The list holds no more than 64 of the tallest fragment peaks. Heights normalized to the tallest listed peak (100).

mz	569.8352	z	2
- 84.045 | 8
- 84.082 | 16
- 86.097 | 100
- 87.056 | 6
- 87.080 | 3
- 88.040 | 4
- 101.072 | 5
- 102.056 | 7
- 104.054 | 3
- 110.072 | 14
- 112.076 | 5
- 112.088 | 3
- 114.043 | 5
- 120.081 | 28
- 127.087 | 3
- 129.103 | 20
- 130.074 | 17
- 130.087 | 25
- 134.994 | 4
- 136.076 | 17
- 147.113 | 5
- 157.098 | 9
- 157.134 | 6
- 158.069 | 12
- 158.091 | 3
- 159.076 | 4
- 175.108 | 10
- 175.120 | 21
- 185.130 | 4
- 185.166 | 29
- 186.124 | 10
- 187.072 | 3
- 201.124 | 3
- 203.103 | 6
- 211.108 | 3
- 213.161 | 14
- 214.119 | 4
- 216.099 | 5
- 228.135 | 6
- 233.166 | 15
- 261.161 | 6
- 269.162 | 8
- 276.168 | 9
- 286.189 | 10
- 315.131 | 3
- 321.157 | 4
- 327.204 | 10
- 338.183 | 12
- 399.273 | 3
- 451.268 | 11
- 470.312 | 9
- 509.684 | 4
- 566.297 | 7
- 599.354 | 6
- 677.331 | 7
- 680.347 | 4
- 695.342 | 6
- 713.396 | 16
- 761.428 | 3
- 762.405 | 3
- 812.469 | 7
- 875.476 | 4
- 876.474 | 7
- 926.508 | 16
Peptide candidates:
* VLNVNEALPR[Methyl]	55%
Observed mass: 1137.656 Da
Annotation:
* 84.045 = immonium E-H2O
* 86.097 = immonium L/I
* 87.056 = immonium N
* 102.056 = immonium E
* 185.166 = a(2)
* 213.161 = b(2)
* 269.162 = y(2)-NH3
* 286.189 = y(2)
* 315.131 = int. NEA
* 327.204 = b(3)
* 399.273 = y(3)
* 470.312 = y(4)
* 599.354 = y(5)
* 713.396 = y(6)
* 812.469 = y(7)
* 926.508 = y(8)

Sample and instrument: The study's record names Candidatus Kuenenia stuttgartensis and Candidatus Brocadia sapporoensis. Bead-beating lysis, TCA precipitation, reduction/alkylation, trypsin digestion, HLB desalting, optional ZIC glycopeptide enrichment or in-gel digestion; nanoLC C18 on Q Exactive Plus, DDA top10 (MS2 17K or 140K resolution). The proteins had been digested by trypsin. MS2 fragmentation method: HCD.